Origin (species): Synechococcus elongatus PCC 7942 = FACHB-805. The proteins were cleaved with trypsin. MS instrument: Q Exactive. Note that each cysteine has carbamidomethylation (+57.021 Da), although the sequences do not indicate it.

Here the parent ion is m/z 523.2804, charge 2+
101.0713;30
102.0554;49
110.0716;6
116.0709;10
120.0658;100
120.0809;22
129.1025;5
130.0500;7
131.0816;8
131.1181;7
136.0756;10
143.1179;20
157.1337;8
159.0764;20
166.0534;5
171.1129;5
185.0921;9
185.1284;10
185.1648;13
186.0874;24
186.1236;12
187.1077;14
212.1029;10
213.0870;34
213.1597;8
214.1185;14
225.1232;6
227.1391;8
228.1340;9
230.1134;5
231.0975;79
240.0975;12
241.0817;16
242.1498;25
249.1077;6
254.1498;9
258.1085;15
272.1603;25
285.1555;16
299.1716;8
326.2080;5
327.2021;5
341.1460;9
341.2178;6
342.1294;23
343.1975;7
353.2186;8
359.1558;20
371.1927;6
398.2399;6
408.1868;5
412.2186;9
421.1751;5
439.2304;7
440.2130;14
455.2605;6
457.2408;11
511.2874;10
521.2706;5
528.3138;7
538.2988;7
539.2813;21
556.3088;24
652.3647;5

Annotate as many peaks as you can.
Imm-Q	101.0713
y1-H2O	102.0554
y1	120.0658
a2	131.0816
GL-CO internal	143.1179
LA-CO internal	157.1337
b2	159.0764
GL internal	171.1129
LA internal	185.1284
VL-CO internal	185.1648
AN internal	186.0874
NV-CO internal	186.1236
VL internal	213.1597
NV internal	214.1185
QE-CO internal	230.1134
y2-H2O	231.0975
QE-H2O internal	240.0975
LQ internal	242.1498
y2	249.1077
b3-H2O	254.1498
QE internal	258.1085
b3	272.1603
ANV internal	285.1555
LAN internal	299.1716
NVL internal	327.2021
VLQ internal	341.2178
b4	343.1975
y3-H2O	359.1558
LQE internal	371.1927
LANV internal	398.2399
b5-H2O	439.2304
b5-NH3	440.2130
NVLQ internal	455.2605
b5	457.2408
a6	528.3138
b6-H2O	538.2988
b6-NH3	539.2813
b6	556.3088
b7-NH3	652.3647

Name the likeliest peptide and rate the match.
* TGLANVLQET - confident

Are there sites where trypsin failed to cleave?
None present.

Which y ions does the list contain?
y1 and y2.

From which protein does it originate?
DUF1517 domain-containing protein (Synpcc7942_1059, Q31PD0), residues 158 to 167.

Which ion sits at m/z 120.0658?
m/z 120.0658 corresponds to y1, i.e. the last residue (T), charge 1+.